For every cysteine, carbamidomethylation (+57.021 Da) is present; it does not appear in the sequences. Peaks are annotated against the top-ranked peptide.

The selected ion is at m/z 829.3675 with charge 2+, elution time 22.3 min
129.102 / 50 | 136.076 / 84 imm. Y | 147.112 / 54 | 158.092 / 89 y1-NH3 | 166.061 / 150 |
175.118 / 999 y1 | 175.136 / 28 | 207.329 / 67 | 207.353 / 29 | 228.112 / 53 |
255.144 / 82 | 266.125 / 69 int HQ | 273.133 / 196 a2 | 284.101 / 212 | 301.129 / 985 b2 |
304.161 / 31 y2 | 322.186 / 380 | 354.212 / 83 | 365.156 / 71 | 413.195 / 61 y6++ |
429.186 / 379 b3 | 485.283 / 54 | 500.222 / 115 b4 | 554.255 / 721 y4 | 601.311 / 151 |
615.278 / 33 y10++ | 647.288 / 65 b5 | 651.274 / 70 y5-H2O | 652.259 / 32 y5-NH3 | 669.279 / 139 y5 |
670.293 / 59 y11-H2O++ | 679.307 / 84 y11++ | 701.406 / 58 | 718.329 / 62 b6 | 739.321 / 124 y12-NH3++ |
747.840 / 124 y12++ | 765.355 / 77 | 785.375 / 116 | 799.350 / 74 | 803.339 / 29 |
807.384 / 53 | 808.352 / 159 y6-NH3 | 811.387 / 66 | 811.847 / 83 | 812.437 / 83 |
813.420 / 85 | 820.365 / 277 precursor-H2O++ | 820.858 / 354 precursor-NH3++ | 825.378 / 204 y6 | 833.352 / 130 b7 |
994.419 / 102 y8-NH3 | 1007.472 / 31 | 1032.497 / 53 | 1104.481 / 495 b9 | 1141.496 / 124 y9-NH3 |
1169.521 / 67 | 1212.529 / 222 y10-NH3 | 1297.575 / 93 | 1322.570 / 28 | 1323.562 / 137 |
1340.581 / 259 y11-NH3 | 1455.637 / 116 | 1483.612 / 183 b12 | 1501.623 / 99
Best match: YHQAFADRDYSER
Confidence: 99%
Modifications: none; Theoretical neutral mass: 1656.7281 Da; Matched intensity: 71%; Bonds covered: 11 of 12; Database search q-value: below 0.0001; Protein: Tektin-4 (Tekt4, Q149S1); Organism: Mus musculus; Order taken from the database: Y10-S11

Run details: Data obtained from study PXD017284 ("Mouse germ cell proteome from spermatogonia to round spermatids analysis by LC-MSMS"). The sample was obtained from Mus musculus. Proteomic profiling of mouse male germ cells isolated at nine sub-stages of spermatogenesis, from spermatogonia through meiosis to round spermatids. Each sample's peptides were split into five high-pH fractions and each fraction was analysed three times. The proteins were cleaved with trypsin. Instrument used: Q Exactive HF. Fragmentation used: HCD.